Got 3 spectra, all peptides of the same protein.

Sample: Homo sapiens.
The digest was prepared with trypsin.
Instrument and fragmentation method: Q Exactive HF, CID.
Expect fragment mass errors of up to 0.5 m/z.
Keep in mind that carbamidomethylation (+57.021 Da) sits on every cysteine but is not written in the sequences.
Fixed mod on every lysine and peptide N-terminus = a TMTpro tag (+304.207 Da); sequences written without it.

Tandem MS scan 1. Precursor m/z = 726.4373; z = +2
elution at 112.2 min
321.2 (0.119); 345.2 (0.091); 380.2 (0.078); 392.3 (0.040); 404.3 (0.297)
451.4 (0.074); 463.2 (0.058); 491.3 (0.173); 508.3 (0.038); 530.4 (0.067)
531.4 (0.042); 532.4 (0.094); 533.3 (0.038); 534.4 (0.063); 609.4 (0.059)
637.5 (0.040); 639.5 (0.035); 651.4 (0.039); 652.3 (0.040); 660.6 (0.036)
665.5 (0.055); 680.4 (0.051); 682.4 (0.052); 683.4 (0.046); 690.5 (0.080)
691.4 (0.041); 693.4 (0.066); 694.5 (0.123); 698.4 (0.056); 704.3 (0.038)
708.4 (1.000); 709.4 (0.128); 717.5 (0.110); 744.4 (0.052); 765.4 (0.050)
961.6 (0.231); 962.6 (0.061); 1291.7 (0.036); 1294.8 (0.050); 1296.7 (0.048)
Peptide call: WPVAWGK (confident)
Fragment assignments:
* 451.4 = y1+
* 463.2 = a1+
* 491.3 = b1+
* 508.3 = y2+
* 694.5 = y3+
* 717.5 = p-H2O++
* 765.4 = y4+
* 961.6 = y6+
* 962.6 = y6+ M+1

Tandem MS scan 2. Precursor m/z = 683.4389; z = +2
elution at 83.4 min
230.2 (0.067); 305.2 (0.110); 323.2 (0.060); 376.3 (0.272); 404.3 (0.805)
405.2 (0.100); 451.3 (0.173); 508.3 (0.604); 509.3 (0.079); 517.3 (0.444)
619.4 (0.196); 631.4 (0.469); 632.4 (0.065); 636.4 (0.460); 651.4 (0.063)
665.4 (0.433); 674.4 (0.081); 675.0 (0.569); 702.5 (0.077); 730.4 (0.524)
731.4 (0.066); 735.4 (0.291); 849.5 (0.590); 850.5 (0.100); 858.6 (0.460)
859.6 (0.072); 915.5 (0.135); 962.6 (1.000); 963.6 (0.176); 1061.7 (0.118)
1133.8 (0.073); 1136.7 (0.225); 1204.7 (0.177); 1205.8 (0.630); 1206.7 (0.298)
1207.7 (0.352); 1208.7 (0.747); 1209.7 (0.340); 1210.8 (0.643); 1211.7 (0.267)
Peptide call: VLNVQGK (confident)
Fragment assignments:
* 376.3 = a1+
* 404.3 = b1+
* 405.2 = b1+ M+1
* 451.3 = y1+
* 508.3 = y2+
* 509.3 = y2+ M+1
* 517.3 = b2+
* 619.4 = y3-NH3+
* 631.4 = b3+
* 632.4 = b3+ M+1
* 636.4 = y3+
* 674.4 = p-H2O++
* 702.5 = a4+
* 730.4 = b4+
* 731.4 = b4+ M+1
* 735.4 = y4+
* 849.5 = y5+
* 850.5 = y5+ M+1
* 858.6 = b5+
* 859.6 = b5+ M+1
* 915.5 = b6+
* 962.6 = y6+
* 963.6 = y6+ M+1

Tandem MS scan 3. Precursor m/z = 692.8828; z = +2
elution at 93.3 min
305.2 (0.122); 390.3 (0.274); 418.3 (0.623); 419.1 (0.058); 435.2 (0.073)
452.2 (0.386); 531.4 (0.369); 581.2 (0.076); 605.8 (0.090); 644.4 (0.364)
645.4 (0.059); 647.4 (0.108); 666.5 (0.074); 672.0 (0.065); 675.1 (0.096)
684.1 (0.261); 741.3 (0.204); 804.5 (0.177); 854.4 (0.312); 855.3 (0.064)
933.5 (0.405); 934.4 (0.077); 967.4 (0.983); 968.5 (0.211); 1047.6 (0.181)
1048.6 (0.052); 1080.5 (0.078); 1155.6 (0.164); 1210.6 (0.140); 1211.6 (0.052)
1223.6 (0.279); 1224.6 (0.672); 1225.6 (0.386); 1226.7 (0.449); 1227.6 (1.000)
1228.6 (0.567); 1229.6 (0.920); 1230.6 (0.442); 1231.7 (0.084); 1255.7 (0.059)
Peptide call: ILLCENYR (confident)
Fragment assignments:
* 390.3 = a1+
* 418.3 = b1+
* 419.1 = b1+ M+1
* 435.2 = y3-NH3+
* 452.2 = y3+
* 531.4 = b2+
* 581.2 = y4+
* 644.4 = b3+
* 645.4 = b3+ M+1
* 684.1 = p-H2O++
* 741.3 = y5+
* 804.5 = b4+
* 854.4 = y6+
* 855.3 = y6+ M+1
* 933.5 = b5+
* 934.4 = b5+ M+1
* 967.4 = y7+
* 968.5 = y7+ M+1
* 1047.6 = b6+
* 1048.6 = b6+ M+1
* 1210.6 = b7+
* 1211.6 = b7+ M+1

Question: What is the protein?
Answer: Probable helicase with zinc finger domain (HELZ, P42694).